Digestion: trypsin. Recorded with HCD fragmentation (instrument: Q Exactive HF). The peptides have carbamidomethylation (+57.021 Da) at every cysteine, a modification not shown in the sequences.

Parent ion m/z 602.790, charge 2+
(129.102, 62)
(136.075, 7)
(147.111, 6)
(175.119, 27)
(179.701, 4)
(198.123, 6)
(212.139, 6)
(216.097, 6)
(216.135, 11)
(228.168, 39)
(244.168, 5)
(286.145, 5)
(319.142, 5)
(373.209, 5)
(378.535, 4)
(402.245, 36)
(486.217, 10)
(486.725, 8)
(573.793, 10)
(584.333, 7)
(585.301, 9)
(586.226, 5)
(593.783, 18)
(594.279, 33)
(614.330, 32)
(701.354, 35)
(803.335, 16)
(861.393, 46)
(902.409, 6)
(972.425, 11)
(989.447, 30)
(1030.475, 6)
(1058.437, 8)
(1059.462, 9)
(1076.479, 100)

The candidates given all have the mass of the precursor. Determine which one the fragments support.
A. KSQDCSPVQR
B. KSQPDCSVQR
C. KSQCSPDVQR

Option C, KSQCSPDVQR.

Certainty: high
Peak annotations:
- y1, 175.12
- b2-H2O, 198.12
- int(SQ), 216.10
- b2, 216.14
- y2-NH3, 286.15
- y3, 402.25
- b4-H2O, 486.22
- parent-H2O^2+, 593.78
- parent-NH3^2+, 594.28
- y5, 614.33
- y6, 701.35
- b7, 803.34
- y7, 861.39
- b8, 902.41
- y8-NH3, 972.43
- y8, 989.45
- b9, 1030.48
- y9-NH3, 1059.46
- y9, 1076.48